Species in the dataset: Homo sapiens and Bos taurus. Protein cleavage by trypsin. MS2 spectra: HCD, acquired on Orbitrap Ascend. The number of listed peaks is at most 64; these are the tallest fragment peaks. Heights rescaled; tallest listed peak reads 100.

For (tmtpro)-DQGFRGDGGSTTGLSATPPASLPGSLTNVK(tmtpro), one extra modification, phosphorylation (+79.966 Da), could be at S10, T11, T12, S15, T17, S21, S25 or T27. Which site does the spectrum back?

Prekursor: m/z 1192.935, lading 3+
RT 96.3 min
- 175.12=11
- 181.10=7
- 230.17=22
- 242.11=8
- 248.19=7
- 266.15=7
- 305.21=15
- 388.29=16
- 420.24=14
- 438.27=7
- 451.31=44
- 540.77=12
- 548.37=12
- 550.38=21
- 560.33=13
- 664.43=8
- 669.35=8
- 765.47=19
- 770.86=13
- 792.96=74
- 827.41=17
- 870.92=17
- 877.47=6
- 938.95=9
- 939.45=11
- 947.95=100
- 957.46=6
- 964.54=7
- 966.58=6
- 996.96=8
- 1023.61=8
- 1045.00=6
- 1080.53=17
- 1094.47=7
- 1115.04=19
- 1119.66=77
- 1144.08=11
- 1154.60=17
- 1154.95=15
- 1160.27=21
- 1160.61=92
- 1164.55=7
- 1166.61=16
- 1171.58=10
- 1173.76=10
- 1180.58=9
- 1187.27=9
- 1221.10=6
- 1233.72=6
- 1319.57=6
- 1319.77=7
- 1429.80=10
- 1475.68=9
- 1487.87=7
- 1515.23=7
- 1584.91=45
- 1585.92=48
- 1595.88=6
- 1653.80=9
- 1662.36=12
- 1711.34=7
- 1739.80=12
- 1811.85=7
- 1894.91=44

The modified residue is T17: (tmtpro)-DQGFRGDGGSTTGLSAT(ph)PPASLPGSLTNVK(tmtpro). T17 fits b15(2+) at 870.92 and b16 at 1811.85; the alternative, S15, fails to. Placement on T17 fits y13(2+) at 792.96, y12 at 1487.87 and y13 at 1584.91; placement on S21 does not. The assignment to T17 agrees with b13(2+) at 770.86, b14(2+) at 827.41 and b15(2+) at 870.92, while the assignment to T12 does not.

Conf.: 0.95
Fragment assignments: 451.31 [y1], 550.38 [y2], 664.43 [y3], 765.47 [y4], 1119.66 [y8], 560.33 [y8(2+)], 1319.77 [y10], 1487.87 [y12], 1584.91 [y13], 792.96 [y13(2+)], 1515.23 [y28(2+)], 420.24 [b1], 1080.53 [b7], 540.77 [b7(2+)], 770.86 [b13(2+)], 1653.80 [b14], 827.41 [b14(2+)], 870.92 [b15(2+)], 1811.85 [b16], 1894.91 [b17-H3PO4], 947.95 [b17-H3PO4(2+)], 1045.00 [b19-H3PO4(2+)], 1180.58 [b22-H3PO4(2+)], 1160.27 [parent-H3PO4(3+)], 1187.27 [parent-NH3(3+)], 242.11 [internal PGS], 266.15 [internal PPA], 305.21 [intact tag], 1585.92 [y13 isotope]